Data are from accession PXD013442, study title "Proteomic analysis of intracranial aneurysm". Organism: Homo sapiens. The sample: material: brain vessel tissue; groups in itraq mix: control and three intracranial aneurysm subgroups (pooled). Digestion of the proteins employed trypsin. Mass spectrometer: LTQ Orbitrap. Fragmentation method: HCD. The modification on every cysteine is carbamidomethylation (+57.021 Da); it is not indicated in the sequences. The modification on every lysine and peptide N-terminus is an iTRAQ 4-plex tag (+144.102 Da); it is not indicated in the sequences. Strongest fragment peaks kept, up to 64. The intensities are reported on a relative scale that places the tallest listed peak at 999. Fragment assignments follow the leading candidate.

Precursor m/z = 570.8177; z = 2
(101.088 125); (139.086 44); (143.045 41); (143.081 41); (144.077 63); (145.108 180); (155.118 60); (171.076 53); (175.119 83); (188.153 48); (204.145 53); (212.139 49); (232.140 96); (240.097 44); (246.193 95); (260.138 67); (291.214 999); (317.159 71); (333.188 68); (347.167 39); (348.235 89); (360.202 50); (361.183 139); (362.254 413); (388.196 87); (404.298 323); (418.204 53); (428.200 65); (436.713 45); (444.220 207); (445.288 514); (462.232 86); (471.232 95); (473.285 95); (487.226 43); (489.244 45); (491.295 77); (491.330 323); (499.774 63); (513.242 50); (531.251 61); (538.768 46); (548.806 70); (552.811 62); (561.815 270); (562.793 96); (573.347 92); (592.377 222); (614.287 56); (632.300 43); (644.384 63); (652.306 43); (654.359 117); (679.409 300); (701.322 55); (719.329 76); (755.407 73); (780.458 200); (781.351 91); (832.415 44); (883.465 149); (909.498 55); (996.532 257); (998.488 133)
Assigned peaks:
m/z 145.11: whole tag
m/z 204.15: a1
m/z 232.14: b1
m/z 291.21: y1
m/z 333.19: a2
m/z 361.18: b2
m/z 404.30: y2
m/z 444.22: b3-H2O
m/z 462.23: b3
m/z 491.33: y3
m/z 531.25: b4-H2O
m/z 561.82: precursor-H2O++
m/z 592.38: y4
m/z 632.30: b5-H2O
m/z 679.41: y5
m/z 719.33: b6-H2O
m/z 780.46: y6
m/z 832.42: b7-H2O
m/z 909.50: y7
Matches:
1. SETSTSLK (very strong, 99%)
Modifications: only the fixed ones | Molecular formula: C42[13C]6H85N11[15N]2O18 | Calculated monoisotopic mass: 1139.6278 Da | Mass error: -6.0 ppm | Share of listed intensity explained: 48% | Cleavages seen: 7 of 7 | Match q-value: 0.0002 | Species: Homo sapiens | Residues whose order the peaks leave open: none